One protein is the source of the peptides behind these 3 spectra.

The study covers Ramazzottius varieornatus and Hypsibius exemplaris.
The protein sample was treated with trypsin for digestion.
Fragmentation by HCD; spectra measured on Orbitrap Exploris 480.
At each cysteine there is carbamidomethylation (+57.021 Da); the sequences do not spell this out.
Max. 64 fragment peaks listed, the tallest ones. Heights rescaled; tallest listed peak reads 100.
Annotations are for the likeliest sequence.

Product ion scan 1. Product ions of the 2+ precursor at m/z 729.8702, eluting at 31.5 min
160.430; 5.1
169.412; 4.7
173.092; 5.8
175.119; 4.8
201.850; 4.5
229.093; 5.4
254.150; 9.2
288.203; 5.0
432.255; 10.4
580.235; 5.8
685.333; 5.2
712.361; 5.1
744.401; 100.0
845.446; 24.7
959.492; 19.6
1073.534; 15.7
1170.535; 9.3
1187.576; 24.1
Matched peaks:
m/z 173.092: b2
m/z 175.119: y1
m/z 229.093: int. NN
m/z 254.150: b3-H2O
m/z 288.203: y2
m/z 432.255: y4
m/z 744.401: y7
m/z 845.446: y8
m/z 959.492: y9
m/z 1073.534: y10
m/z 1187.576: y11
Best hit: ATVNNNTPSQGSLR (near certain, 99%)

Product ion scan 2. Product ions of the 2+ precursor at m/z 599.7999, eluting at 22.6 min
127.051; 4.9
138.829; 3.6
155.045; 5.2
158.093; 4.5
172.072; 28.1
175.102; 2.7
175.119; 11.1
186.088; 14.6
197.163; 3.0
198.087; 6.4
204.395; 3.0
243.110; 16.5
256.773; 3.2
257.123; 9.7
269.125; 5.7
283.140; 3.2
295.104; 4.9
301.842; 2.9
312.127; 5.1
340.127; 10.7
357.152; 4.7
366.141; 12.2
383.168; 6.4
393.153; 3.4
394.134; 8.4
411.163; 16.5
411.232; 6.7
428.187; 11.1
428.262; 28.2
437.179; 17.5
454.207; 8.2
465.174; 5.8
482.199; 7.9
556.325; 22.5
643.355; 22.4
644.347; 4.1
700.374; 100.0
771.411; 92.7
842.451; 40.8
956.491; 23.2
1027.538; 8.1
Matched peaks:
m/z 155.045: b2-NH3
m/z 158.093: y1-NH3
m/z 172.072: b2
m/z 175.119: y1
m/z 186.088: int. NA
m/z 243.110: b3
m/z 257.123: int. ANA
m/z 283.140: int. GAPG
m/z 340.127: b4-NH3
m/z 357.152: b4
m/z 411.163: b5-NH3
m/z 411.232: y4-NH3
m/z 428.187: b5
m/z 428.262: y4
m/z 482.199: b6-NH3
m/z 556.325: y6
m/z 643.355: y7
m/z 700.374: y8
m/z 771.411: y9
m/z 842.451: y10
m/z 956.491: y11
m/z 1027.538: y12
Best hit: GNANAAGSGAPGVR (near certain, 99%)

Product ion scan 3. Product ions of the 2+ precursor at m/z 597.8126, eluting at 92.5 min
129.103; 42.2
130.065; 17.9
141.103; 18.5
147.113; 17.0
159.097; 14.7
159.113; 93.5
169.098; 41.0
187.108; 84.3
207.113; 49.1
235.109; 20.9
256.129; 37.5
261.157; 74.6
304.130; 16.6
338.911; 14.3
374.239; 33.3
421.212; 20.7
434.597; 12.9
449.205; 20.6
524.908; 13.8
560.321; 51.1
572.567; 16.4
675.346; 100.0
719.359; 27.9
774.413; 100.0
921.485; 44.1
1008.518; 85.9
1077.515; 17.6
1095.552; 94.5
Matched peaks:
m/z 129.103: y1-H2O
m/z 147.113: y1
m/z 159.113: a2
m/z 169.098: b2-H2O
m/z 187.108: b2
m/z 207.113: int. SF-CO
m/z 235.109: int. SF
m/z 256.129: b3-H2O
m/z 261.157: y2
m/z 374.239: y3
m/z 421.212: b4
m/z 449.205: int. SFVD
m/z 560.321: y4
m/z 675.346: y5
m/z 774.413: y6
m/z 921.485: y7
m/z 1008.518: y8
m/z 1095.552: y9
Best hit: VSSFVDWINK (near certain, 99%)

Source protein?
Peptidase S1 domain-containing protein (RvY_05670-1, A0A1D1UVT7, Ramazzottius varieornatus).

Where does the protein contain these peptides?
VSSFVDWINK (284-293), GNANAAGSGAPGVR (685-698), ATVNNNTPSQGSLR (709-722).

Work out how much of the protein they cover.
Out of 766 residues, 38; that is 5%.